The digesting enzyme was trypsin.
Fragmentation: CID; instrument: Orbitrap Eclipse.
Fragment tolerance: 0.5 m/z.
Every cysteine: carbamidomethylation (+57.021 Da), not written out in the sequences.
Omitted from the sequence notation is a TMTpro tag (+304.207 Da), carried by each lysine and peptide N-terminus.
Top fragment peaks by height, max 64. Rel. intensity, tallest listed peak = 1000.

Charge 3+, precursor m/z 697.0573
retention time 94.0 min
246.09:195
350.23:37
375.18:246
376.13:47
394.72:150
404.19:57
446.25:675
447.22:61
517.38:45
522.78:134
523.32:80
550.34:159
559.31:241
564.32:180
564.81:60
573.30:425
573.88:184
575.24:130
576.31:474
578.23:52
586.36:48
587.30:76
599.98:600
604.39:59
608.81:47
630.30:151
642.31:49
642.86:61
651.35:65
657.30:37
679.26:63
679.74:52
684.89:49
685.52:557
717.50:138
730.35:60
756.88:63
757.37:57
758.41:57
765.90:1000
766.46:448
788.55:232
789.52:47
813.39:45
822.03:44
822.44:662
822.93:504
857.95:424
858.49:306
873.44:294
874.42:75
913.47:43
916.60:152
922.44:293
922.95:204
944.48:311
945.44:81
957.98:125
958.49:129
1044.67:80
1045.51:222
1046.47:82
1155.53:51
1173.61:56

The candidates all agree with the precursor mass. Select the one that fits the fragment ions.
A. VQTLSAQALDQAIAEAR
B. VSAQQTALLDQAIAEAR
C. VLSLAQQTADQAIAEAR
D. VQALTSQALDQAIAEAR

Candidate C, VLSLAQQTADQAIAEAR.

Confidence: 0.99
Annotation: 246.09 y2; 375.18 y3; 376.13 y3 M+1; 394.72 b5++; 404.19 b1; 446.25 y4; 447.22 y4 M+1; 517.38 b2; 523.32 y10++; 559.31 y5; 564.32 b8-H2O++; 573.30 b8++; 576.31 a3; 586.36 b3-H2O; 587.30 y11++; 599.98 b9-H2O++; 604.39 b3; 608.81 b9++; 630.30 y6; 642.31 y12-H2O++; 651.35 y12++; 717.50 b4; 730.35 b11++; 756.88 b12-H2O++; 765.90 b12++; 788.55 b5; 789.52 b5 M+1; 822.44 b13++; 857.95 b14++; 873.44 y8; 874.42 y8 M+1; 913.47 b15-H2O++; 916.60 b6; 922.44 b15++; 944.48 y9; 945.44 y9 M+1; 958.49 b16++; 1044.67 b7; 1045.51 y10; 1046.47 y10 M+1; 1155.53 y11-H2O; 1173.61 y11